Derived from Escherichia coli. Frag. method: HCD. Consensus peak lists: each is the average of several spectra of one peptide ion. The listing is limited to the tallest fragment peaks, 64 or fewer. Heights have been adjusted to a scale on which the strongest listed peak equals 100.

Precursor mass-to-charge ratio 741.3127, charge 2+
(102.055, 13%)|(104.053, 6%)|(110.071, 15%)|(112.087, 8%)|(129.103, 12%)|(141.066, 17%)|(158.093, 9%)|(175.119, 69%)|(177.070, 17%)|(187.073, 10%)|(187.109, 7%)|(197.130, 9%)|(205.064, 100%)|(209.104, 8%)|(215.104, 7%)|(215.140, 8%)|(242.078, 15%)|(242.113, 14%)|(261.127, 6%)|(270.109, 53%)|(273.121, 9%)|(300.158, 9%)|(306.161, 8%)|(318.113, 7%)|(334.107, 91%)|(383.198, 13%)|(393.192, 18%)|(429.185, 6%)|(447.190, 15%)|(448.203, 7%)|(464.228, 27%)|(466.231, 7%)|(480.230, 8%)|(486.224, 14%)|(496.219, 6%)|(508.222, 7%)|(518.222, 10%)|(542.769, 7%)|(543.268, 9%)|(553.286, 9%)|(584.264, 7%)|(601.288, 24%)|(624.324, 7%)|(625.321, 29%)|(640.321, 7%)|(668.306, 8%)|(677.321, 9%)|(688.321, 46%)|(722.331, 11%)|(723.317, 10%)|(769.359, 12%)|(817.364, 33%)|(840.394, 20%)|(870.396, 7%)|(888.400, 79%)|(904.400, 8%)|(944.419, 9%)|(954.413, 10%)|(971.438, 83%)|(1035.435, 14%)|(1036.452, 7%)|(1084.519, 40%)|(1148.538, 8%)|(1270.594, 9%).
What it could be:
1. M(+15.99)GELM(+15.99)AESHASMR | 99%
Molecular formula: C57H96N18O22S3
Monoisotopic mass: 1480.6109 Da
Intensity explained: 76%
Backbone bonds with an ion: 11 of 12
Source protein: Galactokinase (galK, P0A6T3)
Protein's organism: Escherichia coli
Order not shown by the fragments: M1-G2
Identified fragments:
m/z 175.12: y1
m/z 306.16: y2
m/z 393.19: y3
m/z 464.23: y4
m/z 601.29: y5
m/z 688.32: y6
m/z 817.36: y7
m/z 888.40: y8
m/z 1035.44: y9
m/z 518.22: y9²⁺
m/z 205.06: b2
m/z 334.11: b3
m/z 447.19: b4
m/z 158.09: y1-NH3
m/z 584.26: y5-NH3
m/z 870.40: y8-H2O
m/z 971.44: y9-CH4SO
m/z 486.22: y9-CH4SO²⁺
m/z 1084.52: y10-CH4SO
m/z 1270.59: y12-CH4SO
m/z 141.07: b2-CH4SO
m/z 270.11: b3-CH4SO
m/z 383.20: b4-CH4SO
m/z 429.19: b4-H2O
m/z 954.41: b9-CH4SO
m/z 177.07: a2
m/z 187.07: internal GE
m/z 209.10: internal HA
m/z 261.13: internal LM(+15.99)
m/z 300.16: internal GEL
m/z 102.06: imm E
m/z 104.05: imm M
m/z 110.07: imm H
m/z 112.09: imm R-NH3
m/z 1036.45: y9+i